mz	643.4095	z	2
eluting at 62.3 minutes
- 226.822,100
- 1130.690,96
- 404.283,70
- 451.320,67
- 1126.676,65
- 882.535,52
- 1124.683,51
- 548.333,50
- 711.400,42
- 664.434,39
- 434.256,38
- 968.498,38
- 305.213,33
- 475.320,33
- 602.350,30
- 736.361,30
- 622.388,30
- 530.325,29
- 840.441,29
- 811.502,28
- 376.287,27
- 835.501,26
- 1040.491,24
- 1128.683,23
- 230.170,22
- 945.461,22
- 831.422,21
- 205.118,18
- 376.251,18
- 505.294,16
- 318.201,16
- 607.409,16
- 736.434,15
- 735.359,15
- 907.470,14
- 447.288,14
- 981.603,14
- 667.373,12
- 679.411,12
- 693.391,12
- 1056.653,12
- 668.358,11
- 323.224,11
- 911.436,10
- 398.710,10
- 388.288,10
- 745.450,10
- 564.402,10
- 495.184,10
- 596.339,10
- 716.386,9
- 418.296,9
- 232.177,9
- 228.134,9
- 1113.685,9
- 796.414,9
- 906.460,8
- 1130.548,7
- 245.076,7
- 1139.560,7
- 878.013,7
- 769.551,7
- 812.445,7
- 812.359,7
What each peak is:
451.320 → y1 +K[TMTpro]
607.409 → y3 +GV
664.434 → y4 +G
811.502 → y5 +F
882.535 → y6 +A
404.283 → b1 +[TMTpro]-V
475.320 → b2 +A
622.388 → b3 +F
679.411 → b4 +G
736.434 → b5 +G
835.501 → b6 +V
376.287 → a1
305.213 → tag ion
Sequence: [TMTpro]-VAFGGVK[TMTpro]
Confidence in the match: 0.99
Modified residues: a TMTpro tag on the N-terminus and a TMTpro tag on K7; Formula: C48[13C]14H102N10[15N]4O14; Observed mass: 1284.804 Da; Residues whose order the peaks leave open: none

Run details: Protease: trypsin. Spectrometer: Orbitrap Fusion Lumos.